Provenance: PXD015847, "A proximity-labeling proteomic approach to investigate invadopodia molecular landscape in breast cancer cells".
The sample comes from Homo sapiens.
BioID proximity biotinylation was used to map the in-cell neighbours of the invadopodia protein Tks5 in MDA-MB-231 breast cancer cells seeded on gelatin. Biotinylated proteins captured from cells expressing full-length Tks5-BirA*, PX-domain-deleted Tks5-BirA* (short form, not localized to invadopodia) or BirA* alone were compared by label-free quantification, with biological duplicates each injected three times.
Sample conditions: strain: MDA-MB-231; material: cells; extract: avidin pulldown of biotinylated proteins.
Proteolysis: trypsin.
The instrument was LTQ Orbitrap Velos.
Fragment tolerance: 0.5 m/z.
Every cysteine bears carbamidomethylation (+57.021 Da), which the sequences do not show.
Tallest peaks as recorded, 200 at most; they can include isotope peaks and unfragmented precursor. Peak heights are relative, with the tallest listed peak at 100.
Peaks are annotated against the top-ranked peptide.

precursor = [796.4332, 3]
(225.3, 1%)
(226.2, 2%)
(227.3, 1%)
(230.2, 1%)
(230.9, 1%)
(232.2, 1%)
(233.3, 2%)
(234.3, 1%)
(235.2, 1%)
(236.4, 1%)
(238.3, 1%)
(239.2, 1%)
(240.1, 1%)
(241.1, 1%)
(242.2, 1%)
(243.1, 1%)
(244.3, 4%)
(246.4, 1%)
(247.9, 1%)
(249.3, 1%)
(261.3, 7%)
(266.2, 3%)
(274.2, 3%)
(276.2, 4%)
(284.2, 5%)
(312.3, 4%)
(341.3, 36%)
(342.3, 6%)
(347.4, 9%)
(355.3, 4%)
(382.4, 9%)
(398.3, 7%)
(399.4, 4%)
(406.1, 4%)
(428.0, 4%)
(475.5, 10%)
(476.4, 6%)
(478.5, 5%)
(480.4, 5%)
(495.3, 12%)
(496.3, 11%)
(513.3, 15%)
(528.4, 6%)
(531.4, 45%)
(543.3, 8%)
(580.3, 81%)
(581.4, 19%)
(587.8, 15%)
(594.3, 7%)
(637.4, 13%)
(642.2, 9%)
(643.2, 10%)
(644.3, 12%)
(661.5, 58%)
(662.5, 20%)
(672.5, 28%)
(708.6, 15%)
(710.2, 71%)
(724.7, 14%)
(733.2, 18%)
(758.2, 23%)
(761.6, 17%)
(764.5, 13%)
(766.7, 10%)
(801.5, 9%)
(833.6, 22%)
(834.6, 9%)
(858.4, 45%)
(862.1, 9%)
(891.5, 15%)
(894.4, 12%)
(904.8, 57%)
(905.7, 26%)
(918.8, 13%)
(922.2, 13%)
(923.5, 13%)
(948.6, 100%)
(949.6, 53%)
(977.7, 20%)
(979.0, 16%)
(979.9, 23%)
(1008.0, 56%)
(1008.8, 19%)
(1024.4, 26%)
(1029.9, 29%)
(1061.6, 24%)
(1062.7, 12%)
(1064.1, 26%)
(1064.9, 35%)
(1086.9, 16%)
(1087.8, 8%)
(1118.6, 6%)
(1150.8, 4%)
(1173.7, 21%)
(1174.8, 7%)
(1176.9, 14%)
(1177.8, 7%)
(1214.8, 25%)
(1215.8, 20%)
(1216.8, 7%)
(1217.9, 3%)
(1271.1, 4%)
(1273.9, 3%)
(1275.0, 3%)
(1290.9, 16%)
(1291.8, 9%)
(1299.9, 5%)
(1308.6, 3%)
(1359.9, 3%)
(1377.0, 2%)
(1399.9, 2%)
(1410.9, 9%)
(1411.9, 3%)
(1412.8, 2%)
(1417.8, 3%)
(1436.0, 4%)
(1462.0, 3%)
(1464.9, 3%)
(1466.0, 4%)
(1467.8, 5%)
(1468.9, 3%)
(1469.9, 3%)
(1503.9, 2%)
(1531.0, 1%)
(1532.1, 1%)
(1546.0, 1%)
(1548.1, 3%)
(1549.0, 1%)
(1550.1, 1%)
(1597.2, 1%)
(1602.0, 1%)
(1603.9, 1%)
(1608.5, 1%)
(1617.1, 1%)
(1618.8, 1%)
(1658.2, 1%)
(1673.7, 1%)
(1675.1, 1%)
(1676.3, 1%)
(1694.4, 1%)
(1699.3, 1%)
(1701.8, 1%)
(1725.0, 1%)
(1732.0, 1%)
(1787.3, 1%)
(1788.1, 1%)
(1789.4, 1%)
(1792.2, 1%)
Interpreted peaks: 244.3: y2 +PK, 341.3: y3 +P, 580.3: y6 +PAA, 977.7: y10, 1173.7: y12 +PV, 587.8: y12^2, 1464.9: y14 +YQ, 733.2: y14^2, 858.4: y16^2 +HI, 922.2: y17^2 +Q, 1008.0: y19^2 +GN, 710.2: y20^3 +I, 261.3: b2 +FL, 923.5: b8, 1214.8: b10 +YQ, 1410.9: b12 +PV, 1467.8: b13 +G, 904.8: b16^2 +KPD, 1024.4: b19^2 +PAA, 226.2: y2-18, 528.4: b5-17, 233.3: a2, 581.4: y6+i, 1174.8: y12+i, 1215.8: b10+i, 1411.9: b12+i, 1468.9: b13+i
Rank 1: FLIGNQHIYQPVGKPDPAAPPK (firm)
Modified residues: none
Calculated monoisotopic mass: 2386.2798 Da
Intensity explained: 36%
Bond coverage: 11 of 21
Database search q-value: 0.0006
Source protein: Isoform 2 of Focal adhesion kinase 1 (PTK2, Q05397-2)
Protein positions: 680-701
Species: Homo sapiens
Order not fixed by the main ion series: F1-L2, G4-N5, H7-I8, Y9-Q10, P11-V12, K14-D16, P17-A19, P21-K22